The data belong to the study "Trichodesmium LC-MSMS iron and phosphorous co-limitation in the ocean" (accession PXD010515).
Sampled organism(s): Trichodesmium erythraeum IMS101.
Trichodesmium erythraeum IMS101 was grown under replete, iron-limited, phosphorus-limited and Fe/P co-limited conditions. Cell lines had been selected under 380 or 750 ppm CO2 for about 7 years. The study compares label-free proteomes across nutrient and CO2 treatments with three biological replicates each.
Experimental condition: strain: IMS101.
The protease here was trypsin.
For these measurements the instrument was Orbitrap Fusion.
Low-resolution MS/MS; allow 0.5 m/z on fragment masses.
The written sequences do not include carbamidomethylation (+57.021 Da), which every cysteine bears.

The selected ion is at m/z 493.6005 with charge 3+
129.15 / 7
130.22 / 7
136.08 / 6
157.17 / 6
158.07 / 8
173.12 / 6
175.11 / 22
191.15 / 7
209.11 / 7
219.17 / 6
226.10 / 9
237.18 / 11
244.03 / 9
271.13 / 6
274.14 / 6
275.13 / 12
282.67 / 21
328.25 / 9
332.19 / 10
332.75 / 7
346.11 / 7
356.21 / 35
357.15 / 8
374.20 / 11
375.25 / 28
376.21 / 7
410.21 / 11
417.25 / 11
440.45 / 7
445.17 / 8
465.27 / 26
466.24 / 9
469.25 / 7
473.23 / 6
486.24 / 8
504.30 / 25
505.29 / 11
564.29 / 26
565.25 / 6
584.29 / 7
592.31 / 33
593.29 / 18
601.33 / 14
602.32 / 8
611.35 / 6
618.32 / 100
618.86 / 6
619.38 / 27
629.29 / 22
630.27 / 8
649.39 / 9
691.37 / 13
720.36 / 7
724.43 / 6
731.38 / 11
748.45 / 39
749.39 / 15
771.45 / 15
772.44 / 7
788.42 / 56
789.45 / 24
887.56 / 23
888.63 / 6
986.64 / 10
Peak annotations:
mz,ion
175.11,y1 +R
375.25,y3 +SL
504.30,y4 +E
618.32,y5 +N
731.38,y6 +I
788.42,y7 +G
887.56,y8 +V
986.64,y9 +V
219.17,b2 +FA
356.21,b3 +H
592.31,b5 +HV
691.37,b6 +V
346.11,b6++
748.45,b7 +G
157.17,y1-H2O
158.07,y1-NH3
271.13,y2-NH3
486.24,y4-H2O
601.33,y5-NH3
771.45,y7-NH3
191.15,a2
328.25,a3
465.27,a4
564.29,a5
357.15,b3 13C
376.21,y3 13C
505.29,y4 13C
749.39,b7 13C
772.44,y7-NH3 13C
789.45,y7 13C
888.63,y8 13C
Candidate sequences:
- FAHHVVGINESLR, high, 99%
Monoisotopic mass: 1477.7790 Da; Error: +0.5 ppm; Intensity explained: 66%; Organism: Trichodesmium erythraeum; Precursor neutral mass: 1477.780 Da; Order not shown by the fragments: F1-A2, S11-L12